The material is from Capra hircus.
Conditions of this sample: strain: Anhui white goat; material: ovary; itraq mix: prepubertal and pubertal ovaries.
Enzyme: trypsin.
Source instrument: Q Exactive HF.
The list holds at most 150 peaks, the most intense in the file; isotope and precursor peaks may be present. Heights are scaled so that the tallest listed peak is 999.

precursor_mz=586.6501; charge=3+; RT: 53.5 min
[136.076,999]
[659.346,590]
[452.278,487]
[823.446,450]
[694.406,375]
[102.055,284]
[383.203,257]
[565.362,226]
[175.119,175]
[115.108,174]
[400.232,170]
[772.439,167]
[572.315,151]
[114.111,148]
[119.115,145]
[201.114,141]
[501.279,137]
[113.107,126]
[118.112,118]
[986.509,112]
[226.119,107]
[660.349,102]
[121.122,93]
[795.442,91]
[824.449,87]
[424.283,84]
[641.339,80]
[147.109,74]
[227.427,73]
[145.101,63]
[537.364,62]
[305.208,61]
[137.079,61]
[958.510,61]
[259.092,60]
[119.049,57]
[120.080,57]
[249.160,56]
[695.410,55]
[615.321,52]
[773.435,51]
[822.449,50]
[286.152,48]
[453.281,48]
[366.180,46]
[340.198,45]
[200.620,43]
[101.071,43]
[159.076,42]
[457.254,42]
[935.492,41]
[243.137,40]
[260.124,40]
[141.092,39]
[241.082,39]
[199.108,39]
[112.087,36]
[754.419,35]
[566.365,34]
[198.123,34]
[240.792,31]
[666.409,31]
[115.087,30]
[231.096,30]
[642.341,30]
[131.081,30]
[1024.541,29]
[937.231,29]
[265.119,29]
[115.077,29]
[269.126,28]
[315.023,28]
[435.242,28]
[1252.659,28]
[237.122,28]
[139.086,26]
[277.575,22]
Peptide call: [+304.2054]-FLEEYLSATPQR
Posterior probability: 99%
Calculated mass: 1756.9303 Da
Error: -1.0 ppm
Matched intensity: 82%
Bond coverage: 10 of 11
Order taken from the database: P10-Q11
Assigned peaks: y1 (175.119), y3 (400.232), y3^2 (200.620), y4 (501.279), y5 (572.315), y6 (659.346), y7 (772.439), y8 (935.492), b1 (452.278), b2 (565.362), b3 (694.406), b4 (823.446), b5 (986.509), y2-NH3 (286.152), y3-NH3 (383.203), y6-H2O (641.339), y7-H2O (754.419), a1 (424.283), a2 (537.364), a3 (666.409), internal SA-CO (131.081), internal SA (159.076), internal PQ-CO (198.123), internal TP (199.108), internal PQ (226.119), internal EE-CO (231.096), internal EE-H2O (241.082), internal EE (259.092), internal SAT (260.124), immonium Q (101.071), immonium E (102.055), immonium R-NH3 (112.087), immonium Y (136.076), tag reporter (113.107), tag reporter (114.111), tag reporter (115.108), tag reporter (118.112), tag reporter (119.115), tag reporter (121.122), immonium Y+i (137.079), b1+i (453.281), b2+i (566.365), y6-H2O+i (642.341), y6+i (660.349), b3+i (695.410), b4+i (824.449)